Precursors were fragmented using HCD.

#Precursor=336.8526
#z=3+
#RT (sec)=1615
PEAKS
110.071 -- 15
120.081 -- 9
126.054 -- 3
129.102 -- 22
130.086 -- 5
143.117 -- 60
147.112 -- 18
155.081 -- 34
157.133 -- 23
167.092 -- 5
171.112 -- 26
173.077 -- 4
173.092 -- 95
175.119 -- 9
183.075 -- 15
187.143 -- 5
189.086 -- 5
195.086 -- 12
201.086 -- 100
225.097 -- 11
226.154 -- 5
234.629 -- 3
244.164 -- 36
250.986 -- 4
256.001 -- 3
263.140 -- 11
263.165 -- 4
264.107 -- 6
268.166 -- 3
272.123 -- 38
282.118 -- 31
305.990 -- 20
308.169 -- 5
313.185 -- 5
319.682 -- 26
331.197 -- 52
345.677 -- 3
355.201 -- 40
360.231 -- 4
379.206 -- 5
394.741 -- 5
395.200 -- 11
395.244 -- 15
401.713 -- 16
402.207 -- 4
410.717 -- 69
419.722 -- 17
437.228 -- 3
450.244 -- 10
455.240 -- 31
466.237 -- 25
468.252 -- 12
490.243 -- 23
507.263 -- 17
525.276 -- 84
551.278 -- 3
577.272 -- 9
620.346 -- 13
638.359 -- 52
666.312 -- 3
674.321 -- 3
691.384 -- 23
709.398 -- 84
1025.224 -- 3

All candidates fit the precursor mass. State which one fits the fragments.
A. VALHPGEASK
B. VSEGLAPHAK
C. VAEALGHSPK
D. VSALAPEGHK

C, that is, VAEALGHSPK. b and y ions matched to peaks: 4 for A, 2 for B, 14 for C and 2 for D.

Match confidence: 99%
Annotation: 201.086 [int(AE)], 173.092 [int(AE-CO)], 709.398 [y7], 525.276 [y5], 410.717 [y8-H2O(2+)], 143.117 [a2], 638.359 [y6], 331.197 [y3], 355.201 [y7(2+)], 272.123 [int(AEA)], 244.164 [y2], 455.240 [y9(2+)], 282.118 [int(GHS)], 319.682 [y6(2+)], 171.112 [b2], 691.384 [y7-H2O], 129.102 [y1-H2O], 147.112 [y1], 419.722 [y8(2+)], 507.263 [y5-H2O], 183.075 [int(AE-H2O)], 110.071 [imm. H], 620.346 [y6-H2O], 195.086 [int(GH)], 468.252 [y4], 225.097 [int(HS)], 395.200 [int(LGHS)], 263.140 [y5(2+)], 450.244 [y4-H2O], 264.107 [int(GHS-H2O)], 226.154 [y2-H2O], 130.086 [y1-NH3], 308.169 [int(LGH)], 313.185 [y3-H2O], 379.206 [int(ALGH)], 167.092 [int(GH-CO)], 234.629 [y4(2+)]